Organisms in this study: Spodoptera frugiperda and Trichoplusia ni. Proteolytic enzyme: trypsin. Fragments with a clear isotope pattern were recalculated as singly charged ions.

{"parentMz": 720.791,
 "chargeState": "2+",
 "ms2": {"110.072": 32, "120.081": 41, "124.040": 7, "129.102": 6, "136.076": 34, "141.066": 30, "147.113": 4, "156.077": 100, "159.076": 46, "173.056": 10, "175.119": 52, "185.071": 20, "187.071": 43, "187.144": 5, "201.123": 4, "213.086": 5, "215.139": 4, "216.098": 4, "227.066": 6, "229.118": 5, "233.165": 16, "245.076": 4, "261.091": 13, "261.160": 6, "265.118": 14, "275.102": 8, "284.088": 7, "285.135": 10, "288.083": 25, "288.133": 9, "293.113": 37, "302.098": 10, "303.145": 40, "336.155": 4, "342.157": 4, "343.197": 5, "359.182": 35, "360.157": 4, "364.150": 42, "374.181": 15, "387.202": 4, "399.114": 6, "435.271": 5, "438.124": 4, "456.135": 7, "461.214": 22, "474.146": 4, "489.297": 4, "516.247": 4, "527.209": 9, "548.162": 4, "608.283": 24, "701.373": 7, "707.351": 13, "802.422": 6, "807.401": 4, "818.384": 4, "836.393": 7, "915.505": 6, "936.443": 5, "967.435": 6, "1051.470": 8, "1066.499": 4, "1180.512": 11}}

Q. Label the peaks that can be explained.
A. y(1) +H = 156.08 | y(2) +F = 303.15 | y(3) +A = 374.18 | y(4) +S = 461.21 | y(5) +F = 608.28 | y(6) +V = 707.35 | y(7) +E = 836.39 | y(8) +M = 967.44 | b(2) +GE = 187.07 | b(3) +D = 302.10 | b(5) +GD = 474.15 | y(2)-H2O = 285.14 | y(7)-H2O = 818.38 | b(3)-H2O = 284.09 | b(5)-H2O = 456.14 | a(2) = 159.08 | int. DG = 173.06 | int. EV-CO = 201.12 | int. ED-H2O = 227.07 | int. EV = 229.12 | int. ED = 245.08 | int. ME = 261.09 | int. DGD = 288.08 | int. MEV = 360.16 | imm H = 110.07 | imm F = 120.08

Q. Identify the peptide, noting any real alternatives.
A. GEDGDMEVFSAFH
ID confidence: 99%